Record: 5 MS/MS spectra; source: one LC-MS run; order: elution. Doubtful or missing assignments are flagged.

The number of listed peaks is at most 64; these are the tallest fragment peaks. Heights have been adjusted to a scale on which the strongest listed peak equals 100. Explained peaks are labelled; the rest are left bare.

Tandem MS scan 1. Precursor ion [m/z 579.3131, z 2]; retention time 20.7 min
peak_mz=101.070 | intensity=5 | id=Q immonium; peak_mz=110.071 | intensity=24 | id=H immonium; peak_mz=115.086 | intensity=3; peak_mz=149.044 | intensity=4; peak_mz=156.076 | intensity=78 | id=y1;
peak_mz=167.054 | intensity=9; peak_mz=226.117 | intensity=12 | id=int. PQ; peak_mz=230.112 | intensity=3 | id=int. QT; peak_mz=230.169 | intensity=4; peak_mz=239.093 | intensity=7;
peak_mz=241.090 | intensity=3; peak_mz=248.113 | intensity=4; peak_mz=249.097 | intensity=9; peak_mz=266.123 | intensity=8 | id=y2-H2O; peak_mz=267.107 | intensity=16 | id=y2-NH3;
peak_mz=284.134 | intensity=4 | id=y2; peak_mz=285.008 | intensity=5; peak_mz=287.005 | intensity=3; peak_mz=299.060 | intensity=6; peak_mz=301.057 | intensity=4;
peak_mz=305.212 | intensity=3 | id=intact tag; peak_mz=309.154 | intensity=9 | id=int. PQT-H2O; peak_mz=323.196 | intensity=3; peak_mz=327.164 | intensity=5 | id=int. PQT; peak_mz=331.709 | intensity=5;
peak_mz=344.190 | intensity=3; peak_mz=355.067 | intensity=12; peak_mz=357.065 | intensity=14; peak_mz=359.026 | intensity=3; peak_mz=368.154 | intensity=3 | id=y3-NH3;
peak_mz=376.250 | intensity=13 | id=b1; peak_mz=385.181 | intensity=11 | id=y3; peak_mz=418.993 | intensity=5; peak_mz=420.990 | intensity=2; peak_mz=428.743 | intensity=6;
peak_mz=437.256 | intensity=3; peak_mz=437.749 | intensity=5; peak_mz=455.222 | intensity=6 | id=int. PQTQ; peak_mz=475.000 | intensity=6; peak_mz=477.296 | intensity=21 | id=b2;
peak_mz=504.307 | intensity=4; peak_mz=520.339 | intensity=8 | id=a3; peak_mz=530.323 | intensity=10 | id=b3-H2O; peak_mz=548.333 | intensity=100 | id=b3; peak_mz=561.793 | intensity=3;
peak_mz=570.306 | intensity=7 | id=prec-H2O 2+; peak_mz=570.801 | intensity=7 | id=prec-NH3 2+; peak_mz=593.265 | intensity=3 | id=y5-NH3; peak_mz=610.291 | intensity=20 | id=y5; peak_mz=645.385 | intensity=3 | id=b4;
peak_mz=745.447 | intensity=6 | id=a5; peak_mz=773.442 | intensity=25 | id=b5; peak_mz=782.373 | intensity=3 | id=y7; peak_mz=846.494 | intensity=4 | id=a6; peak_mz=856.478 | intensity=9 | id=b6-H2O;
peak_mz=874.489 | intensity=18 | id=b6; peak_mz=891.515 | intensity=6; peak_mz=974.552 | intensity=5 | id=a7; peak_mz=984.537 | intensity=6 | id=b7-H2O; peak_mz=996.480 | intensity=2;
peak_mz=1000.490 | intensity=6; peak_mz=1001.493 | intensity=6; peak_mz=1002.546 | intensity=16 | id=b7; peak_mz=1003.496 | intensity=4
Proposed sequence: [+304.2071]-ATAPQTQH 0.99
Intensity explained: 75%

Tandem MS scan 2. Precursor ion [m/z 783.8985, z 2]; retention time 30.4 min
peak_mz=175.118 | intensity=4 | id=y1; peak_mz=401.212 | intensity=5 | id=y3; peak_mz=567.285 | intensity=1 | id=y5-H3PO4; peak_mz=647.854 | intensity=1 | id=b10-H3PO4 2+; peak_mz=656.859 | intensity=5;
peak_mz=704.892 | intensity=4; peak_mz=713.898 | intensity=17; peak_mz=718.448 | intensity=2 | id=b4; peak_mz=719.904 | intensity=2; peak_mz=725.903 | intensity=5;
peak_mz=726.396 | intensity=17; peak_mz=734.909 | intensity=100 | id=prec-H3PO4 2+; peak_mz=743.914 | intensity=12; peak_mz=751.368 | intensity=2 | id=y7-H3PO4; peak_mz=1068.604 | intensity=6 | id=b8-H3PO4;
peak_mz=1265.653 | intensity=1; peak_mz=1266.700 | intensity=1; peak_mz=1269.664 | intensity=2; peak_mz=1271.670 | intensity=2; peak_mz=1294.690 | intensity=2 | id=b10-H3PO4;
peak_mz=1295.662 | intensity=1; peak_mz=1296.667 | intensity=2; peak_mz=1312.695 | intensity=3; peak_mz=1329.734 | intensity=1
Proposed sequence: [+304.2071]-SAVRPSPS[+79.9663]PER 0.65 or [+304.2071]-SAVRPS[+79.9663]PSPER 0.20
The doubt is over which residue is modified.

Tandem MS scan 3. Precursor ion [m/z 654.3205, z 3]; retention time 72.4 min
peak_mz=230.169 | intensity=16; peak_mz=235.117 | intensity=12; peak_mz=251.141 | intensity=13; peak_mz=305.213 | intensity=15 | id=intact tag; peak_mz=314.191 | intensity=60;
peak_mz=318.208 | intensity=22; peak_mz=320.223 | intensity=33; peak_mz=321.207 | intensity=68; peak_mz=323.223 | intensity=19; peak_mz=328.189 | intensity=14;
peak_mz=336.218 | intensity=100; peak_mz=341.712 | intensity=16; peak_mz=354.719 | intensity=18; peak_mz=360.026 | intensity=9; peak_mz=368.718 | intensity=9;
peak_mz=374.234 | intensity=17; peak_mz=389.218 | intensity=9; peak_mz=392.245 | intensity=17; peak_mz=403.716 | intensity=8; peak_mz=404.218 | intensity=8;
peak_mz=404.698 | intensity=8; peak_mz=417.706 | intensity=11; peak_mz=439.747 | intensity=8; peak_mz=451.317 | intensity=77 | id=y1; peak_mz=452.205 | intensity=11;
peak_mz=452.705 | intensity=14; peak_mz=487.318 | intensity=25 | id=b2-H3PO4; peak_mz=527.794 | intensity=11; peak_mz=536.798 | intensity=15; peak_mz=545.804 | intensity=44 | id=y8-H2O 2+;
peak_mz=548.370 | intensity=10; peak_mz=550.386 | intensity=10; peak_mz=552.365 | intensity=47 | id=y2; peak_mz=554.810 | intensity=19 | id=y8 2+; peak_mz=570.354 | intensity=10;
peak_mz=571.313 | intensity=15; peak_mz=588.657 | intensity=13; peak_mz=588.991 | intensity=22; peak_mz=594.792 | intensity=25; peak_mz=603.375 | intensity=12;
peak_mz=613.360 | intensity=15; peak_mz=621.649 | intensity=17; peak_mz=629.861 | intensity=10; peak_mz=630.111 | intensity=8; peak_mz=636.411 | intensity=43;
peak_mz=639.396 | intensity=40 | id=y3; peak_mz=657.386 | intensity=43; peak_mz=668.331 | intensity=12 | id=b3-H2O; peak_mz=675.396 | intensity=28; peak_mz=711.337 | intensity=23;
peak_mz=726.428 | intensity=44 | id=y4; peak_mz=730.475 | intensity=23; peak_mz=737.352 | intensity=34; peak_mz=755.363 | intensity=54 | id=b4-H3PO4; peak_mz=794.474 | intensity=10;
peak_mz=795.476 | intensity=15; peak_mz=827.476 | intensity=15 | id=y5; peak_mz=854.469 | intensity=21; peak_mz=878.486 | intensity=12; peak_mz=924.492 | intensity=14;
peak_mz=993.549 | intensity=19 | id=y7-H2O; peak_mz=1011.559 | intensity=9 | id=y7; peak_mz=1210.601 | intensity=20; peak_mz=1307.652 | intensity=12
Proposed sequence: [+304.2071]-S[+79.9663]ITS[+79.9663]PPSTSSTK[+304.2071] 0.40 or [+304.2071]-SIT[+79.9663]S[+79.9663]PPSTSSTK[+304.2071] 0.20 or [+304.2071]-SITS[+79.9663]PPS[+79.9663]TSSTK[+304.2071] 0.15 or [+304.2071]-S[+79.9663]ITSPPS[+79.9663]TSSTK[+304.2071] 0.10
The doubt is over which residue is modified.

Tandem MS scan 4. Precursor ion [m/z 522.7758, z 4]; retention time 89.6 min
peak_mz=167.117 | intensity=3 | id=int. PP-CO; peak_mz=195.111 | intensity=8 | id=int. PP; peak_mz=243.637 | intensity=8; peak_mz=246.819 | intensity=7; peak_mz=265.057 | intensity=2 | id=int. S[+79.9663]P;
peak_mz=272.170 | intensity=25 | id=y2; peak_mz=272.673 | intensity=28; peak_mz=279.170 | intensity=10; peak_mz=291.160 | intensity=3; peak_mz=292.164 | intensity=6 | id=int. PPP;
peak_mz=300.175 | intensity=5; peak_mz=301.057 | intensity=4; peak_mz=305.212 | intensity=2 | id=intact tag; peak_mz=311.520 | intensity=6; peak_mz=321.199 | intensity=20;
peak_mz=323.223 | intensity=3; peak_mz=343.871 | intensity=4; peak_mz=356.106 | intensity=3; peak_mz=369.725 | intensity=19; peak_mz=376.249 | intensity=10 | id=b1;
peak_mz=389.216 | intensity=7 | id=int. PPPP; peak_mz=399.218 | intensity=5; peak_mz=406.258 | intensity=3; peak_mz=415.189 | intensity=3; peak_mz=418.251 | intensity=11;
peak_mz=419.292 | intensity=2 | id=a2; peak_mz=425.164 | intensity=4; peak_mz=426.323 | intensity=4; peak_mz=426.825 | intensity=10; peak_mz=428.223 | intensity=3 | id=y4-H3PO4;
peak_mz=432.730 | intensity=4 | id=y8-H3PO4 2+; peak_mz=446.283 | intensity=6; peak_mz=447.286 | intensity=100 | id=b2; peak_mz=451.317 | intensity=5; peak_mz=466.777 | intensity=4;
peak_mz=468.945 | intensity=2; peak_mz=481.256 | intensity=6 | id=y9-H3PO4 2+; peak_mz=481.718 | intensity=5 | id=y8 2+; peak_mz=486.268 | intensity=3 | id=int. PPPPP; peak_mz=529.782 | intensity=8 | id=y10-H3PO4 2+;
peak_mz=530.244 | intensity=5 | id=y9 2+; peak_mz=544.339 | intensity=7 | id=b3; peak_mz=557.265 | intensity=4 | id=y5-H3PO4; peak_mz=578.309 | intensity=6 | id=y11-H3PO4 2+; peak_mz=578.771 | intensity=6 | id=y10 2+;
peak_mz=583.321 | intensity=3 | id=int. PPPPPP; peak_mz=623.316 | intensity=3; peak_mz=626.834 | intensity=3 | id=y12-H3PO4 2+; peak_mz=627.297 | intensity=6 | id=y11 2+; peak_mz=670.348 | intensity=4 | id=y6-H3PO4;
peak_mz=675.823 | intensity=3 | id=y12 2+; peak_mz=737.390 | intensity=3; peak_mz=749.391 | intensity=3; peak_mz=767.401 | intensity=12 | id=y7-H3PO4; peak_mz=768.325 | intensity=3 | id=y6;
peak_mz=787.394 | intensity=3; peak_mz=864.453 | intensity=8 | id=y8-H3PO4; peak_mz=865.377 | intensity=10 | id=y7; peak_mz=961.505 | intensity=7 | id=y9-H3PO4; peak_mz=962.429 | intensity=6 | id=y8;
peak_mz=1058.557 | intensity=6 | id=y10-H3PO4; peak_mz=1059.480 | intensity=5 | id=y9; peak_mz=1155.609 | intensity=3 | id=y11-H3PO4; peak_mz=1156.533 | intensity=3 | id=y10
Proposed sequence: [+304.2071]-AAPPPPPPPPPLESS[+79.9663]PR 0.80 or [+304.2071]-AAPPPPPPPPPLES[+79.9663]SPR 0.15
The doubt is over which residue is modified.

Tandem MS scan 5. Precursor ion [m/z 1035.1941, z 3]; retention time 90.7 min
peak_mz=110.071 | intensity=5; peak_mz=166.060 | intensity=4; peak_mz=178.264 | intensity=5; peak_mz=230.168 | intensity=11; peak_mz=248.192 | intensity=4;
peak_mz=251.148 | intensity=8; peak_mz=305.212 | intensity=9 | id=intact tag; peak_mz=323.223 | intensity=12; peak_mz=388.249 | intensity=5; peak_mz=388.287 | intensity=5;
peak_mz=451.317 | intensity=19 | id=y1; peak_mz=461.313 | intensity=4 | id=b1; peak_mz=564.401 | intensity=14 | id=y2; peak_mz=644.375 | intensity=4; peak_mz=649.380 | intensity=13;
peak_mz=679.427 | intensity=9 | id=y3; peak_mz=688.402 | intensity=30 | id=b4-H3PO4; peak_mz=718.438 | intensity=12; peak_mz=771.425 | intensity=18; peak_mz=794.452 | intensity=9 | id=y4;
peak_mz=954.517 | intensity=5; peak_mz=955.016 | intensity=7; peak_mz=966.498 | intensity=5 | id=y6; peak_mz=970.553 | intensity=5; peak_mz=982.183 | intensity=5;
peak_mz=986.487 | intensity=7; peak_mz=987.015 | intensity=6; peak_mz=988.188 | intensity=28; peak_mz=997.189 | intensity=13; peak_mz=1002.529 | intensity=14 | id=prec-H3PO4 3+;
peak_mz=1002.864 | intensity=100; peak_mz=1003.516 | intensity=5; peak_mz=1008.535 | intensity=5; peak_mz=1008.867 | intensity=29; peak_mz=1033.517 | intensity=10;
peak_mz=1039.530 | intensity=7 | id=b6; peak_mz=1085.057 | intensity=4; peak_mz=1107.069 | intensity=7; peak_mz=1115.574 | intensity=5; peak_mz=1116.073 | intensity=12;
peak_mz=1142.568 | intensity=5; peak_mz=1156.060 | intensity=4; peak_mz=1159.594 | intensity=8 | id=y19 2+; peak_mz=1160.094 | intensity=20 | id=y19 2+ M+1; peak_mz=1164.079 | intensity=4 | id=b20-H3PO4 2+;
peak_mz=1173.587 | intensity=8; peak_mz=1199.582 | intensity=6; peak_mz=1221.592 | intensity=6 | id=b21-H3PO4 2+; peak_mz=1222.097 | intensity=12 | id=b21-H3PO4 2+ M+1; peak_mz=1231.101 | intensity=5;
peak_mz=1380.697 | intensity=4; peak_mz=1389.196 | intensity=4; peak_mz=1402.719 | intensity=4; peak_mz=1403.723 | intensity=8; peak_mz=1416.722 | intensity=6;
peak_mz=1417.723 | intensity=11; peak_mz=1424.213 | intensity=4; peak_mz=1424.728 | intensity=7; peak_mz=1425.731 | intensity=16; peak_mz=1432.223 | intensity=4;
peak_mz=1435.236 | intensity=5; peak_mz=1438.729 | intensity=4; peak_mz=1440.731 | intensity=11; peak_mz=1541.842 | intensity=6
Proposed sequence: [+304.2071]-RGTS[+79.9663]PRPPEGGLGYSQLGDDDLK[+304.2071] 0.75 or [+304.2071]-RGTSPRPPEGGLGYS[+79.9663]QLGDDDLK[+304.2071] 0.10
The doubt is over which residue is modified.

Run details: TMT-labelled peptides enriched for phosphopeptides (pS/pT/pY), fractionated, analysed by LC-MS with a 180 min gradient. Sample details: fraction: 6. The sample was digested using trypsin. Fragmentation type: HCD.